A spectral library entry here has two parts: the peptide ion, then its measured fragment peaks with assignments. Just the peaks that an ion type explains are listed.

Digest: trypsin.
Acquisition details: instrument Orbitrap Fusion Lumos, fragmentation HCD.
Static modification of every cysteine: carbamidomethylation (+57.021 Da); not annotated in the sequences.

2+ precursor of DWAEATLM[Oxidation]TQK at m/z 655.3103
(129.102,18) <y1-18>
(147.113,23) <y1>
(274.120,84) <a2>
(284.104,29) <b2-18>
(302.115,87) <b2>
(373.154,27) <b3>
(376.223,15) <y3>
(502.199,13) <b4>
(523.262,13) <y4>
(636.347,19) <y5>
(737.392,39) <y6>
(744.434,15) <y7-64>
(808.428,68) <y7>
(919.448,11) <y8-18>
(937.468,60) <y8>
(1008.509,100) <y9>
Probability correct: 0.99

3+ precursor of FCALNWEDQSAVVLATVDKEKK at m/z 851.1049
(120.081,21) <immonium F>
(129.102,8) <y1-18>
(130.085,7) <y1-17>
(147.112,11) <y1>
(232.076,6) <CA internal>
(275.209,8) <y2>
(308.107,53) <b2>
(345.160,9) <CAL internal>
(379.146,56) <b3>
(492.224,7) <b4>
(589.247,13) <b5-17>
(758.435,9) <y14^2>
(815.963,23) <y15^2>
(845.430,13) <p-17^3>
(847.485,22) <y7>
(871.979,11) <y16-17^2>
(880.477,66) <y16^2>
(918.526,21) <y8>
(965.010,9) <y17-17^2>
(973.522,63) <y17^2>
(1022.024,16) <y18-17^2>
(1030.539,100) <y18^2>
(1087.077,43) <y19^2>
(1114.097,18) <y20-17^2>
(1122.604,87) <y20^2>
(1130.677,23) <y10>
(1203.098,10) <b21^2>
(1229.738,17) <y11>
Probability correct: 0.99

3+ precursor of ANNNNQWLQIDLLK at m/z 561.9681
(129.102,10) <y1-18>
(130.086,7) <y1-17>
(147.113,17) <y1>
(159.092,77) <immonium W>
(169.061,6) <b2-17>
(186.087,12) <b2>
(242.150,10) <LQ internal>
(260.196,12) <y2>
(342.203,9) <IDL internal>
(356.225,11) <y6-18^2>
(357.177,7) <QID internal>
(373.281,14) <y3>
(470.260,13) <LQID internal>
(488.308,23) <y4>
(511.193,8) <b5-17>
(528.216,13) <b5>
(601.395,38) <y5>
(639.247,23) <b6-17>
(656.278,33) <b6>
(711.443,16) <y6-18>
(712.428,43) <y6-17>
(729.453,100) <y6>
(825.336,23) <b7-17>
(842.354,14) <b7>
(842.532,83) <y7>
(1028.616,22) <y8>
Probability correct: 0.99